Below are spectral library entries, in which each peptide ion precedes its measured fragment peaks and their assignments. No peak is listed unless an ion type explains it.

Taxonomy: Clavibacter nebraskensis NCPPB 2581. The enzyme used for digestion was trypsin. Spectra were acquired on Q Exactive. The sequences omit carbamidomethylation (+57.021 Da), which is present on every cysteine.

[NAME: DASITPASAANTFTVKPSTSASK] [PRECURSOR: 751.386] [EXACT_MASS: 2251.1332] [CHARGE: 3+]
256.092 : 4 <b3-H2O>
274.102 : 4 <b3>
302.170 : 2 <internal SIT>
369.176 : 3 <b4-H2O>
398.205 : 2 <internal PASAA>
470.225 : 3 <b5-H2O>
488.234 : 4 <b5>
659.333 : 3 <y7-H2O>
677.345 : 31 <y7>
684.365 : 2 <y13++>
798.914 : 23 <y16++>
805.442 : 14 <y8>
834.425 : 9 <y17++>
874.453 : 12 <y18-NH3++>
882.957 : 100 <y18++>
904.513 : 4 <y9>
933.477 : 44 <y19++>
1005.546 : 18 <y10>
1152.629 : 23 <y11>
1367.721 : 26 <y13>
1420.734 : 5 <y14-H2O>
1438.751 : 16 <y14>
//
How sure: 0.99